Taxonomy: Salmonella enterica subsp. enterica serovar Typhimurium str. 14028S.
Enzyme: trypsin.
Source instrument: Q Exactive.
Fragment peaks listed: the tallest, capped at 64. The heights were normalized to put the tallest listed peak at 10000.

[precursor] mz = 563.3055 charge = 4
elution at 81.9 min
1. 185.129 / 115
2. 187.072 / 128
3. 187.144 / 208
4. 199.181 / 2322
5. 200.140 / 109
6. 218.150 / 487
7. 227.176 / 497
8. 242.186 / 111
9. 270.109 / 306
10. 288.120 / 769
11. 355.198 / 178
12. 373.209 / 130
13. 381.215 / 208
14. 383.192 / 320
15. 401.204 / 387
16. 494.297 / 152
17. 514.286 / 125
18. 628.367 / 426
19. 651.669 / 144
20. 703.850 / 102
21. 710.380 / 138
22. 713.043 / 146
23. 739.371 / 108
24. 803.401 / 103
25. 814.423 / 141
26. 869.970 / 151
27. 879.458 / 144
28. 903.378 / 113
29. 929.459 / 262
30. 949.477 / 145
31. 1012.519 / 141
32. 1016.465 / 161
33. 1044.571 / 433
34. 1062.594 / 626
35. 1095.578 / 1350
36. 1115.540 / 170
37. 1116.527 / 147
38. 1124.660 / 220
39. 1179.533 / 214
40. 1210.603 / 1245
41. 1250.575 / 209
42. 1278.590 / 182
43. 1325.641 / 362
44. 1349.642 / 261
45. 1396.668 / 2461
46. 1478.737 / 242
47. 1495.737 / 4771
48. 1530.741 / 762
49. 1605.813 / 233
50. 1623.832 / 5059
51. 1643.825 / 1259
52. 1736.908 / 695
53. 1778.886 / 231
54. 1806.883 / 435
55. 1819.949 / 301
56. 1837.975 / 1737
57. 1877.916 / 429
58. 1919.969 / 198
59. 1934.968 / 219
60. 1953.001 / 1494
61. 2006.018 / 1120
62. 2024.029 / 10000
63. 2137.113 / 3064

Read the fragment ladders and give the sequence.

Precursor m/z 563.3055 at 4+ works out to 2249.193 Da neutral mass.

y series (read from the C-terminus; start 19.018, water plus a proton):
y2 218.150: +199.132 = a gap that could be A + K
y3 381.215: +163.065 = Y
y4 494.297: +113.082 = L/I
y6 710.380: +216.083 = a gap that could be D + T, or E + S
y? 1095.578: +385.198 = residues not identified by this step
y? 1210.603: +115.025 = D
y? 1325.641: +115.038 = D
y? 1396.668: +71.027 = A
y? 1495.737: +99.069 = V
y? 1623.832: +128.095 = K
y? 1736.908: +113.076 = L/I
y? 1837.975: +101.067 = T
y? 1953.001: +115.026 = D
y? 2024.029: +71.028 = A
y? 2137.113: +113.084 = L/I
The whole peptide (MH+) lies 113.09 above the last y ion, matching L/I

Take a proton (1.007) as the start and read the b series from the N-terminus:
b2 227.176: +226.169 = perhaps L/I + L/I
b? 514.286: +287.110 = a gap that could be T + W

These singly charged ions give only part of the sequence: LLADTLKVADD[gap 385.198][gap 216.083]LY[gap 199.132]. Mass does not tell L from I, so L stands for either.

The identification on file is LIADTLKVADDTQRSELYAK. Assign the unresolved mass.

The gap of 385.198 is TQR, calculated 385.207.
The gap of 216.083 is SE, calculated 216.075.
The gap of 199.132 is AK, calculated 199.132.
The peptide's calculated mass is 2249.190 Da.

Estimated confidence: 98%
Ion assignments: 185.129 (internal-IA), 187.072 (internal-AD), 199.181 (a2), 200.140 (y2-H2O), 218.150 (y2), 227.176 (b2), 242.186 (internal-LK), 270.109 (internal-ADT-H2O), 288.120 (internal-ADT), 381.215 (y3), 401.204 (internal-IADT), 494.297 (y4), 514.286 (b5), 651.669 (y17 3+), 710.380 (y6), 713.043 (y19 3+), 739.371 (y13-H2O 2+), 1012.519 (y18 2+), 1095.578 (y9), 1210.603 (y10), 1325.641 (y11), 1396.668 (y12), 1495.737 (y13), 1605.813 (y14-H2O), 1623.832 (y14), 1736.908 (y15), 1819.949 (y16-H2O), 1837.975 (y16), 1934.968 (y17-H2O), 1953.001 (y17), 2006.018 (y18-H2O), 2024.029 (y18), 2137.113 (y19)